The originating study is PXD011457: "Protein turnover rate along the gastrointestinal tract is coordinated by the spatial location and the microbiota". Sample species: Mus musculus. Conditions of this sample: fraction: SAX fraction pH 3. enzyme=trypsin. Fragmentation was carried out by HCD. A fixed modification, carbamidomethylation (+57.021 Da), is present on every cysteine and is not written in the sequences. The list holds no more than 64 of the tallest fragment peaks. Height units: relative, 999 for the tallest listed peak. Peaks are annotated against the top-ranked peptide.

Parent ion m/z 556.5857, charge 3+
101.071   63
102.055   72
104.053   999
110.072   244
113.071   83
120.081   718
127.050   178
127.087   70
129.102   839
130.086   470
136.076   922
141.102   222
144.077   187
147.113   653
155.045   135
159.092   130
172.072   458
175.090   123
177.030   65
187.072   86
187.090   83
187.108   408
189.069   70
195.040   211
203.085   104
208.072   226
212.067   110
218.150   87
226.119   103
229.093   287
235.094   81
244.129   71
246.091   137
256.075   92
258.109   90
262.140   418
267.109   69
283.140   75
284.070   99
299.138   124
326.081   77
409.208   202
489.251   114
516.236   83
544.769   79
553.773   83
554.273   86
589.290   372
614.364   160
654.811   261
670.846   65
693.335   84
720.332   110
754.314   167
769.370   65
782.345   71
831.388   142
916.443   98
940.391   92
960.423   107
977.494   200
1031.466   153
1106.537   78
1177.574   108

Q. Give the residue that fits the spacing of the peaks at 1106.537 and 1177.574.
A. gap=71.037; residue=alanine (A); residue mass=71.037

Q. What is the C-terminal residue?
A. Lysine (K).

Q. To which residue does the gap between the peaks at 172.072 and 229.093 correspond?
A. The peaks are 57.021 apart, matching glycine (G) with residue mass 57.021.

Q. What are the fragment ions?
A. 102.06 [imm(E)]; 104.05 [imm(M)]; 110.07 [imm(H)]; 120.08 [imm(F)]; 129.10 [y(1)-H2O]; 130.09 [y(1)-NH3]; 144.08 [a(2)]; 147.11 [y(1)]; 155.05 [b(2)-NH3]; 172.07 [b(2)]; 175.09 [internal MA-CO]; 187.07 [internal EG]; 189.07 [internal GM]; 203.09 [internal MA]; 212.07 [b(3)-NH3]; 229.09 [b(3)]; 244.13 [y(2)-H2O]; 246.09 [internal GGM]; 258.11 [internal AEG]; 262.14 [y(2)]; 409.21 [y(3)]; 489.25 [y(8)^2]; 544.77 [y(9)-H2O^2]; 553.77 [y(9)^2]; 554.27 [y(9)^2+i]; 589.29 [y(10)^2]; 654.81 [y(11)^2]; 693.34 [y(5)]; 720.33 [y(12)^2]; 977.49 [y(8)]; 1106.54 [y(9)]; 1177.57 [y(10)]

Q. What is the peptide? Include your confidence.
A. NGGMMAEGARHFFDK [very high]